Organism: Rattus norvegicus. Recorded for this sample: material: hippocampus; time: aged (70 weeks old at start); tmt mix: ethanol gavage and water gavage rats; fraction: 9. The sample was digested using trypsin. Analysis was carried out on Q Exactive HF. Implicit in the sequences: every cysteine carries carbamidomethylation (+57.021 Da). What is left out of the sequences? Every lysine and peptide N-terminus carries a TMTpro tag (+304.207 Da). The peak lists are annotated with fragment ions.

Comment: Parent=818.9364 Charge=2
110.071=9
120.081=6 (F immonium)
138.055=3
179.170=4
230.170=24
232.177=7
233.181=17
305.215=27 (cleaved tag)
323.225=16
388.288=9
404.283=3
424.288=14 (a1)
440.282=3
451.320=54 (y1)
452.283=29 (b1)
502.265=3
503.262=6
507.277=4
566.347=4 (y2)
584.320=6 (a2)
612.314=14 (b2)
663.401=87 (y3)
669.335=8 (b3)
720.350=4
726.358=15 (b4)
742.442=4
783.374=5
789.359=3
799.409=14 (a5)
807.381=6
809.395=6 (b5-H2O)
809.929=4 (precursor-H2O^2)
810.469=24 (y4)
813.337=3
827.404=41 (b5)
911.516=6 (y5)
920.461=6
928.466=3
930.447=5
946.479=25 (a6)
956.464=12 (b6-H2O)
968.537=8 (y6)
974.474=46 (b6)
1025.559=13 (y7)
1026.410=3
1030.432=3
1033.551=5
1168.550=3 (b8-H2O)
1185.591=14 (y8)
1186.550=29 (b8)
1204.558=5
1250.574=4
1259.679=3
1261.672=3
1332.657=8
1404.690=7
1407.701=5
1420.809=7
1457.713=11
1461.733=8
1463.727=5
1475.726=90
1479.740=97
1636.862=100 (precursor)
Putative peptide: FCGGTFPDK
Est. probability: 0.99
Modified residues: only the fixed ones; Monoisotopic mass: 1635.8576 Da; Backbone bonds with an ion: 8 of 8; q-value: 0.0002; Protein match: small monomeric GTPase (Rab33a, D3ZCU8); Location: 56-64; Precursor neutral mass: 1635.858 Da; Order not shown by the fragments: none